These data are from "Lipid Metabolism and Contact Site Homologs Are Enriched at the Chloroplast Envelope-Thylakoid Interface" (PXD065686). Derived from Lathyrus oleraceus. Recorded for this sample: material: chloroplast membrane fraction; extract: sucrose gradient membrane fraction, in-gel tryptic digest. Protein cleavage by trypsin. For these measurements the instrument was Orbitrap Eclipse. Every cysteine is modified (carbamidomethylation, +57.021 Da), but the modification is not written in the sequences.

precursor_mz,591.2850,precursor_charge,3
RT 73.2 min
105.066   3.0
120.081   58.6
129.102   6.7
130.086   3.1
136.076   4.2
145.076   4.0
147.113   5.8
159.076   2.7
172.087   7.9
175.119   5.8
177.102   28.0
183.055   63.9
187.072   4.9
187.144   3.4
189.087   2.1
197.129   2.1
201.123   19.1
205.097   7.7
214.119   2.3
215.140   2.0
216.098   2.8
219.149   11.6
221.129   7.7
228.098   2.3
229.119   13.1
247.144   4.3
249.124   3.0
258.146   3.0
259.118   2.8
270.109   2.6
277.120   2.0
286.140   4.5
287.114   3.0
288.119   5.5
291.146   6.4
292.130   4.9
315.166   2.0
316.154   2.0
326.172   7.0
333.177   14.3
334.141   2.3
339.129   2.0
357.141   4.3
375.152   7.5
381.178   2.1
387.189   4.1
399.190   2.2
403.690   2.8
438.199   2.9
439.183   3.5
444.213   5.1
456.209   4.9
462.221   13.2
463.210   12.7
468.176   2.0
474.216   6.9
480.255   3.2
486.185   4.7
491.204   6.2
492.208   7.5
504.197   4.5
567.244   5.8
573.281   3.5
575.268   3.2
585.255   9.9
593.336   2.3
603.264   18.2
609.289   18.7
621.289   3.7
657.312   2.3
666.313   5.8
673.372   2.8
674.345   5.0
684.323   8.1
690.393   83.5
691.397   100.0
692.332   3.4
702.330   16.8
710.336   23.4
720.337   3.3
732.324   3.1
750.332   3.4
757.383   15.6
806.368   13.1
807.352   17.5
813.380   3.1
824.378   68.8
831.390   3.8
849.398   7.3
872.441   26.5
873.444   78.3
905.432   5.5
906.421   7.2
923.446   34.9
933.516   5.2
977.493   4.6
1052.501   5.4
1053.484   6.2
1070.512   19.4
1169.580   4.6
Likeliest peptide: VESTGEVFVNTFEGEK, confident, 99%
Calculated monoisotopic mass: 1770.8312 Da
Mass error: +1.1 ppm
Share of listed intensity explained: 49%
Protein match: peptidylprolyl isomerase (KIW84_070097, A0A9D4ZTX9)
Location: 165-180
Observed mass: 1770.833 Da
Order not fixed by the main ion series: V1-E2, T4-G5, G14-E15
Peak labels: 120.081 -> imm(F), 129.102 -> y1-H2O+, 130.086 -> y1-NH3+, 147.113 -> y1+, 159.076 -> TG internal, 187.072 -> GE internal, 189.087 -> ST internal, 201.123 -> a2+, 214.119 -> VN internal, 216.098 -> NT internal, 219.149 -> VF-CO internal, 221.129 -> TF-CO internal, 229.119 -> b2+, 247.144 -> VF internal, 249.124 -> TF internal, 258.146 -> y2-H2O+, 270.109 -> TGE-H2O internal, 277.120 -> FE internal, 286.140 -> GEV internal, 288.119 -> TGE internal, 315.166 -> y3-H2O+, 316.154 -> b3+, 333.177 -> y3+, 334.141 -> FEG internal, 375.152 -> ESTG internal, 387.189 -> TGEV internal, 399.190 -> b4-H2O+, 403.690 -> y7-H2O++, 444.213 -> y4-H2O+, 456.209 -> b5-H2O+, 462.221 -> y4+, 474.216 -> b5+, 492.208 -> NTFE internal, 575.268 -> a6+, 585.255 -> b6-H2O+, 603.264 -> b6+, 609.289 -> y5+, 684.323 -> b7-H2O+, 692.332 -> y6-H2O+, 702.330 -> b7+, 710.336 -> y6+, 720.337 -> y13-NH3++, 806.368 -> y7-H2O+, 807.352 -> y7-NH3+, 824.378 -> y7+, 831.390 -> b8-H2O+, 849.398 -> b8+, 905.432 -> y8-H2O+, 906.421 -> y8-NH3+, 923.446 -> y8+, 1052.501 -> y9-H2O+, 1053.484 -> y9-NH3+, 1070.512 -> y9+, 1169.580 -> y10+